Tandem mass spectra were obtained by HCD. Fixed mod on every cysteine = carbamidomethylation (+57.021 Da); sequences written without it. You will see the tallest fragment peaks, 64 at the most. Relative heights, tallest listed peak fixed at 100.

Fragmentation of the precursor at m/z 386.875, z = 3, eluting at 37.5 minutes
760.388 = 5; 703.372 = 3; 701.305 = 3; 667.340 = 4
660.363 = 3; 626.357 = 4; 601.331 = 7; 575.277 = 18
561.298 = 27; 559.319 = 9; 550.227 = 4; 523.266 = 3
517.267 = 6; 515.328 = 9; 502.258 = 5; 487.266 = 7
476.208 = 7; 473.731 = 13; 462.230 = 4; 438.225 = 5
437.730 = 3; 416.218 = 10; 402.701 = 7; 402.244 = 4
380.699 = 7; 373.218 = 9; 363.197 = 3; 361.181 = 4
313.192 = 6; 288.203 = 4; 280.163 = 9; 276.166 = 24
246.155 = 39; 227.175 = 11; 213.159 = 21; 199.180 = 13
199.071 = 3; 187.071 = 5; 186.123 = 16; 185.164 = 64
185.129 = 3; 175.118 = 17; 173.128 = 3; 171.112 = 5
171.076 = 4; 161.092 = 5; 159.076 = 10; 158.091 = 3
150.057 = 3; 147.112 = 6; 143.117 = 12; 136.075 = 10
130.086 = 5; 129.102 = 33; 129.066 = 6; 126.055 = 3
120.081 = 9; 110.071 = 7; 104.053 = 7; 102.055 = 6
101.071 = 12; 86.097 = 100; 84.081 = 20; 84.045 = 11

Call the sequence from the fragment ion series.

A neutral mass of 1157.603 Da follows from the precursor at m/z 386.875 with charge 3+.

y series, C-terminal residue first, counted from water plus a proton (19.018):
y1 175.118: +156.100 = R
y2 246.155: +71.037 = A
y3 361.181: +115.026 = D
y4 476.208: +115.027 = D
y5 575.277: +99.069 = V
y6 703.372: +128.095 = K
y7 760.388: +57.016 = G
Whole peptide (MH+) minus the last y ion: 398.22 = a gap that this step does not resolve

So far the sequence reads <gap 398.22>GKVDDAR, with masses in place of the unread parts.

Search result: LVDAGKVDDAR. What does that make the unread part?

- LVDA: calculated 398.217, observed 398.22
Total: 1157.604 Da calculated, 1157.603 Da from the precursor.

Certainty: very strong
Peak annotations:
- imm(K-NH3), 84.081
- imm(L/I), 86.097
- int. AG-CO, 101.071
- int. AG, 129.066
- y1-NH3, 158.091
- int. DA-CO, 159.076
- y1, 175.118
- a2, 185.164
- int. GK, 186.123
- int. DA, 187.071
- b2, 213.159
- y2, 246.155
- y3, 361.181
- y7++, 380.699
- y8++, 416.218
- y9++, 473.731
- y4, 476.208
- y10++, 523.266
- y5, 575.277
- y6, 703.372
- y7, 760.388